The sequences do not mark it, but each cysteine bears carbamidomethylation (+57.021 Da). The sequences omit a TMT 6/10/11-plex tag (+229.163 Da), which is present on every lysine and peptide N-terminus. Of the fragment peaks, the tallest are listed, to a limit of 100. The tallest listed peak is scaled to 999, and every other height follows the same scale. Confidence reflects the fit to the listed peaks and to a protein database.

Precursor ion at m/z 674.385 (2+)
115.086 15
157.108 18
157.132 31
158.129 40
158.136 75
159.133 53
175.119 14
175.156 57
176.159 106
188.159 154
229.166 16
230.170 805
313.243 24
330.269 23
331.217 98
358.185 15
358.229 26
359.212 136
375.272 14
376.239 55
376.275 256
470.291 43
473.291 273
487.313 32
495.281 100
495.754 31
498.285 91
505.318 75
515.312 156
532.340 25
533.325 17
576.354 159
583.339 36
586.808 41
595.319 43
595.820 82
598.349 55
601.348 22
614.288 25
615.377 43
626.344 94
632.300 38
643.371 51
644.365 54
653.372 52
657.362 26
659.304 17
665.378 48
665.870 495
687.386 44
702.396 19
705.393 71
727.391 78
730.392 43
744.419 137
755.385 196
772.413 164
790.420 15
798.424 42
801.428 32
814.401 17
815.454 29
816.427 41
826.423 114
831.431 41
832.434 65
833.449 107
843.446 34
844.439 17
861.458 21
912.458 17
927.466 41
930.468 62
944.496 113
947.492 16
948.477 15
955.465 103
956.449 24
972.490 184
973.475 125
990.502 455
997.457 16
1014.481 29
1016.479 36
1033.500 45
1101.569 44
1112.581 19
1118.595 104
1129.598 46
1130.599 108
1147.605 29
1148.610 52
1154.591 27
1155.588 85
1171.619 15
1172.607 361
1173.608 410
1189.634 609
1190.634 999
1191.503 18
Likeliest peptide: ERQEAEK
How sure: 99%
PTMs: only the fixed ones
Molecular formula: C51[13C]8H100N14[15N]2O19
Explained intensity: 41%
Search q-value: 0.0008
Species: Homo sapiens
Observed mass: 1346.755 Da
Peak identities:
mz,ion
376.275,y1
505.318,y2
576.354,y3
705.393,y4
833.449,y5
495.281,y6 2+
359.212,b1
515.312,b2
643.371,b3
772.413,b4
843.446,b5
972.490,b6
687.386,y4-H2O
816.427,y5-NH3
498.285,b2-NH3
626.344,b3-NH3
755.385,b4-NH3
826.423,b5-NH3
955.465,b6-NH3
331.217,a1
487.313,a2
615.377,a3
744.419,a4
815.454,a5
944.496,a6
665.378,p-H2O 2+
665.870,p-NH3 2+
230.170,cleaved tag

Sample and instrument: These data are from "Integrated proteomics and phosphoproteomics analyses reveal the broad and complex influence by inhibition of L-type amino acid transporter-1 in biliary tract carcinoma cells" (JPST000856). The sample was sourced from Homo sapiens. The sample: strain: KKU-100; material: biliary tract cancer cells; extract: whole proteome. Peptides were generated by digestion with trypsin. Acquired on Q Exactive.